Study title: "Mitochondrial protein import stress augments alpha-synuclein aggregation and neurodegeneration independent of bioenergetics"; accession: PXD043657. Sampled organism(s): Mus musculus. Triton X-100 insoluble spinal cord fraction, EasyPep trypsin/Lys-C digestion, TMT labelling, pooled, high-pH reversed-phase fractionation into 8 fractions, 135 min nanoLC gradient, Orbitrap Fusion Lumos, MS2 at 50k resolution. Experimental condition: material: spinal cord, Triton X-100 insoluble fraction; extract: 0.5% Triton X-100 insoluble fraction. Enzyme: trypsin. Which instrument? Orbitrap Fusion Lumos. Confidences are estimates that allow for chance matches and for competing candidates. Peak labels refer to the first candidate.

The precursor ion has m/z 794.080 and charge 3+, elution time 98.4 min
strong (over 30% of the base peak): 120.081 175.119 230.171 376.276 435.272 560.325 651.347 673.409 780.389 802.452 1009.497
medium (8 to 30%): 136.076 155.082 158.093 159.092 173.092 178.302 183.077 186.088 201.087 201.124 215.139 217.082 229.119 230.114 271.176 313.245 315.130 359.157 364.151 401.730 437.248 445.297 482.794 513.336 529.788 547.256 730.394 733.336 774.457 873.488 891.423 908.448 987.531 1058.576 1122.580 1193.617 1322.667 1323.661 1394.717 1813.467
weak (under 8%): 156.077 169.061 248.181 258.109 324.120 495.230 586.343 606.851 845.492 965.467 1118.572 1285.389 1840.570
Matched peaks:
b3	560.325
tag ion	230.171
y1	175.119
y3	435.272
b5	802.452
y8	1009.497
b4	673.409
immonium F	120.081
y5	651.347
y6	780.389
y10	1193.617
internal AN	186.088
b6	873.488
y1-NH3	158.093
y9	1122.580
b5++	401.730
internal EA	201.087
b8++	529.788
internal DL-CO	201.124
y11 M+1	1323.661
internal TQ	230.114
internal EA-CO	173.092
b6++	437.248
y7	908.448
internal LT	215.139
b7	987.531
y2-NH3	271.176
y11	1322.667
b2	445.297
internal TDF	364.151
b8	1058.576
internal TQE	359.157
internal EAN	315.130
internal TD	217.082
internal DL	229.119
internal EA-H2O	183.077
a5	774.457
y7-NH3	891.423
internal QE	258.109
a6	845.492
Putative peptide: K[TMT6plex]SDLEANAEALTQETDFLR (80%); alternatively [TMT6plex]-KSDLEANAEALTQETDFLR (20%)
Localization is not certain.
Neutral mass: 2379.218 Da